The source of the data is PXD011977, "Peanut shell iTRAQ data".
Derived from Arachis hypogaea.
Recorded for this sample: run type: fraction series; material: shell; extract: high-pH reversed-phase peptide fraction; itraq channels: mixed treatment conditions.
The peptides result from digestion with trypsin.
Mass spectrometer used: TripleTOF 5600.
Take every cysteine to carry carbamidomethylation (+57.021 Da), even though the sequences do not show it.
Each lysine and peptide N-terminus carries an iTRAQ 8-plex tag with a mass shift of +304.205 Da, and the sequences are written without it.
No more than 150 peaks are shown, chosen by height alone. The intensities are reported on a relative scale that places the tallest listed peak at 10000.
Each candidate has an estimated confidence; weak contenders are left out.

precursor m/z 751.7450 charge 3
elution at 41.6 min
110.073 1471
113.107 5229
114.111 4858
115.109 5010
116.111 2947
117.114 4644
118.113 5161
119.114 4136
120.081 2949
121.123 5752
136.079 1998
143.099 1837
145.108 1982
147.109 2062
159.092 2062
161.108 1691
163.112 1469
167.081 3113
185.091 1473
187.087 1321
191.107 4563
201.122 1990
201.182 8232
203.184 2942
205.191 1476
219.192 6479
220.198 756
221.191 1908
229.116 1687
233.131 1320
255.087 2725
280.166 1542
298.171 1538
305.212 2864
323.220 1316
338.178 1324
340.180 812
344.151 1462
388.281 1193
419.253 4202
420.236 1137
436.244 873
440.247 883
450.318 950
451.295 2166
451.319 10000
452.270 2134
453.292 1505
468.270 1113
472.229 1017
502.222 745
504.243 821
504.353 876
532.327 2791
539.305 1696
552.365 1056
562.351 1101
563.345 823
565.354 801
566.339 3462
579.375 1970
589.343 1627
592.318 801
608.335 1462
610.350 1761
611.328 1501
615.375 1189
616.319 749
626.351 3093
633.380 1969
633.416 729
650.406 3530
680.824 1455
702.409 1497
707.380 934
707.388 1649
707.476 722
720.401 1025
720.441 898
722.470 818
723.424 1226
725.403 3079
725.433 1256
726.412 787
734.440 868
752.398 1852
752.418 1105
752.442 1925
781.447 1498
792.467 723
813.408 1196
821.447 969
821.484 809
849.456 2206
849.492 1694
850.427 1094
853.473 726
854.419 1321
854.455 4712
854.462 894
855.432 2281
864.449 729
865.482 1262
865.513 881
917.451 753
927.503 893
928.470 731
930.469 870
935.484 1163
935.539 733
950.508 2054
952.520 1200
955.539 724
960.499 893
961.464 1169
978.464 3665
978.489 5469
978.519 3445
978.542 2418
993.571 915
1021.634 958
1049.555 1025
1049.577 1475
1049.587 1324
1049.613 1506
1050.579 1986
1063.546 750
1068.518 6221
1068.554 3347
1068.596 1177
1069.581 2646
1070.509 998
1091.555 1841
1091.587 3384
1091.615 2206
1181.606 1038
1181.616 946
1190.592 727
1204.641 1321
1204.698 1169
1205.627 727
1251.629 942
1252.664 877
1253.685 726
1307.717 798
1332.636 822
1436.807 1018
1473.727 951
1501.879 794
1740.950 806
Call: NLTSEELLPSLWDK
Match probability: 0.99
Molecular formula: C88[13C]14H165N23[15N]2O31
Intensity explained: 30%
Protein: Exocyst complex component Sec3 PIP2-binding N-terminal domain-containing protein (Ahy_B06g086057, A0A444YWN3)
Protein positions: 832-845
Observed mass: 2252.213 Da
Residues whose order the peaks leave open: S4-E5, L11-W12
Peak identities:
- y1, 451.32
- y2, 566.34
- y4, 865.51
- y5, 952.52
- y6, 1049.59
- b1, 419.25
- b2, 532.33
- b3, 633.38
- b5, 849.46
- b6, 978.52
- b7, 1091.59
- y5-NH3^2, 468.27
- b3-H2O, 615.38
- b4-H2O, 702.41
- b6-H2O, 960.50
- b6-NH3, 961.46
- a6, 950.51
- Imm-W, 159.09
- cleaved tag, 305.21
- reporter, 113.11
- reporter, 114.11
- reporter, 115.11
- reporter, 116.11
- reporter, 117.11
- reporter, 118.11
- reporter, 119.11
- reporter, 121.12
Probably mixed in: FSSVEVDLAAM(ox)MAQK, charge 3, m/z 751.06; its peaks: y2 579.38, y3 650.41, y4 781.45, b5 854.46, b9 1252.66